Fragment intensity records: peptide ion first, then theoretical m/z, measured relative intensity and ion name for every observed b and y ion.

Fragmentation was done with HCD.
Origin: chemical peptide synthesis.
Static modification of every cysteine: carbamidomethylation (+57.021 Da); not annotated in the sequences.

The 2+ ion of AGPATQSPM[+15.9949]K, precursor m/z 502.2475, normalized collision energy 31
129.07 62 b2
147.11 124 y1
226.12 228 b3
294.15 20 y2
297.16 78 b4
354.17 15 y6++
391.20 172 y3
398.20 51 b5
438.22 999 y8++
466.73 164 y9++
478.23 180 y4
606.29 144 y5
707.34 406 y6
778.38 273 y7
857.38 19 b9
875.43 67 y8

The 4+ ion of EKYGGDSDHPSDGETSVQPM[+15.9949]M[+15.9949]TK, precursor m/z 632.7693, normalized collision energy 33
147.11 26 y1
211.11 14 b3++
248.16 27 y2
258.14 58 b2
320.15 204 y5++
384.17 20 y6++
395.20 65 y3
421.21 71 b3
433.71 11 y7++
478.23 49 b4
492.20 11 b14+++
542.23 51 y4
639.28 999 y5
644.76 49 b12++
650.28 20 b6
665.28 14 y18+++
673.27 112 b13++
737.79 200 b14++
767.34 112 y6
788.31 107 b15++
831.83 156 b16++
852.34 20 b8
866.41 29 y7
881.36 36 b17++
953.44 12 y8
989.40 61 b9
1288.51 9 b12

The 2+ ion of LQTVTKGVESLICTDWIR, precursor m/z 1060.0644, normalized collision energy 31
175.12 93 y1
242.15 333 b2
288.20 19 y2
343.20 288 b3
442.27 73 b4
474.28 288 y3
543.31 79 b5
589.31 38 y4
671.41 37 b6
690.36 35 y5
715.39 27 b13++
728.43 84 b7
788.91 179 y13++
827.50 100 b8
839.44 215 y14++
850.39 202 y6
888.97 95 y15++
939.49 228 y16++
956.54 67 b9
963.47 164 y7
1003.52 48 y17++
1043.57 24 b10
1076.56 96 y8
1156.66 37 b11
1163.59 275 y9
1269.74 47 b12
1292.63 387 y10
1391.70 170 y11
1429.77 14 b13
1448.72 999 y12
1530.82 8 b14
1576.82 270 y13
1645.85 50 b15
1677.86 363 y14
1776.93 58 y15
1877.98 73 y16